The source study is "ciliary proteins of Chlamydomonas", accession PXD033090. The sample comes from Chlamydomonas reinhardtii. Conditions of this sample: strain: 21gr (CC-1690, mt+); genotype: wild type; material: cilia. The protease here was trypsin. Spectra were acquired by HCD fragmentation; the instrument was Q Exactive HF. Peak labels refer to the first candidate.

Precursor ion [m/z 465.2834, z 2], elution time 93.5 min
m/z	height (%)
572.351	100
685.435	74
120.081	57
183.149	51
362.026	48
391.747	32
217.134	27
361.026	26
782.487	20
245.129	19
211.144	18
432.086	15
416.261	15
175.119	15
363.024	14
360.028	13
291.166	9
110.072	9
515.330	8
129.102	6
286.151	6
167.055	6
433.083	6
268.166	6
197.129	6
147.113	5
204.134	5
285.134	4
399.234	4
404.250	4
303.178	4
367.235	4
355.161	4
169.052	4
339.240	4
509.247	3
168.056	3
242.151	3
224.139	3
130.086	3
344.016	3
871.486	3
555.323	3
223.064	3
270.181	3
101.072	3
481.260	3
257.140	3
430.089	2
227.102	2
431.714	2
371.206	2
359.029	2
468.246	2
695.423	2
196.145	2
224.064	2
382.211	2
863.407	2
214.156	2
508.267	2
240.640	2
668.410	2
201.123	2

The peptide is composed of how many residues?
The peptide has 8 residues.

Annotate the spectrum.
[(572.35, "y5"), (685.44, "y6"), (120.08, "imm. F"), (183.15, "internal PL-CO"), (391.75, "y7^2"), (217.13, "a2"), (782.49, "y7"), (245.13, "b2"), (211.14, "internal PL"), (416.26, "y3"), (175.12, "y1"), (515.33, "y4"), (286.15, "y2-NH3"), (268.17, "internal PLG"), (399.23, "y3-NH3"), (303.18, "y2"), (367.24, "internal PLGV"), (242.15, "internal LQ"), (555.32, "y5-NH3"), (270.18, "internal LGV"), (101.07, "imm. Q"), (214.16, "internal LQ-CO"), (668.41, "y6-NH3")]

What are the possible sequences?
FPLGVLQR, 99%

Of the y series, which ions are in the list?
y1, y2, y3, y4, y5, y6 and y7.

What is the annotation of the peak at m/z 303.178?
The ion y2 gives the peak at m/z 303.178; it corresponds to the last 2 residues (QR), charge 1+.

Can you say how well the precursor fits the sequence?
Error in ppm: +3.0 (calculated m/z 465.2820).